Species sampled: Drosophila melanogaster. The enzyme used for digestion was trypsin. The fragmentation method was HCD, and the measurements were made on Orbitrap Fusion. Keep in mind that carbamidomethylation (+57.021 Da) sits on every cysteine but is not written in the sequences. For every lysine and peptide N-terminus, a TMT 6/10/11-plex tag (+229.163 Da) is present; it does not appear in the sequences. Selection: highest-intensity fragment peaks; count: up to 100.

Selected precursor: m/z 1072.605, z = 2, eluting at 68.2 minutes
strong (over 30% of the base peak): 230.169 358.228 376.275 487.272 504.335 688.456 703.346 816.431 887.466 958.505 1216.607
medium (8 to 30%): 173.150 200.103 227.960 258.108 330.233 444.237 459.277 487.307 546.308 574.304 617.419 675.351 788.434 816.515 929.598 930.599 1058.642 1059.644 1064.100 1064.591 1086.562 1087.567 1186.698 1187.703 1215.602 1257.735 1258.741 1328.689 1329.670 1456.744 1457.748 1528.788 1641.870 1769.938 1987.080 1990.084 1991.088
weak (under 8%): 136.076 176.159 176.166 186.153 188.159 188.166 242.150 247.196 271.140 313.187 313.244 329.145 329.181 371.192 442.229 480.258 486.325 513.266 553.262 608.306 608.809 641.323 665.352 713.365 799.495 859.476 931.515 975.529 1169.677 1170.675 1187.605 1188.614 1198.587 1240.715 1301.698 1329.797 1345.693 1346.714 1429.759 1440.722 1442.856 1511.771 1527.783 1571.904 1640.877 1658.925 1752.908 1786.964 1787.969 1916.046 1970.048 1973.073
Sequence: QESELAAQELQAIQK [very strong]
Formula: C87[13C]8H160N22[15N]2O31
Monoisotopic mass: 2143.1890 Da
Share of listed intensity explained: 73%
Organism: Drosophila melanogaster
Precursor neutral mass: 2143.195 Da
Order not shown by the fragments: none
Peak labels: 200.103 -> internal-AQ, 230.169 -> whole tag, 242.150 -> internal-LQ, 258.108 -> internal-QE, 271.140 -> internal-AAQ, 313.187 -> internal-LQA, 329.145 -> internal-AQE, 330.233 -> a1+, 358.228 -> b1+, 371.192 -> internal-QEL, 376.275 -> y1+, 442.229 -> internal-AQEL, 459.277 -> a2+, 486.325 -> y2-H2O+, 487.272 -> b2+, 487.307 -> y2-NH3+, 504.335 -> y2+, 546.308 -> a3+, 574.304 -> b3+, 617.419 -> y3+, 675.351 -> a4+, 688.456 -> y4+, 703.346 -> b4+, 788.434 -> a5+, 799.495 -> y5-NH3+, 816.431 -> b5+, 816.515 -> y5+, 859.476 -> a6+, 887.466 -> b6+, 929.598 -> y6+, 930.599 -> y6+ M+1, 958.505 -> b7+, 1058.642 -> y7+, 1086.562 -> b8+, 1087.567 -> b8+ M+1, 1169.677 -> y8-NH3+, 1186.698 -> y8+, 1187.605 -> a9+, 1187.703 -> y8+ M+1, 1188.614 -> a9+ M+1, 1198.587 -> b9-NH3+, 1215.602 -> b9+, 1216.607 -> b9+ M+1, 1240.715 -> y9-NH3+, 1257.735 -> y9+, 1328.689 -> b10+, 1456.744 -> b11+, 1527.783 -> b12+, 1640.877 -> b13+, 1769.938 -> y14-NH3+, 1786.964 -> y14+, 1787.969 -> y14+ M+1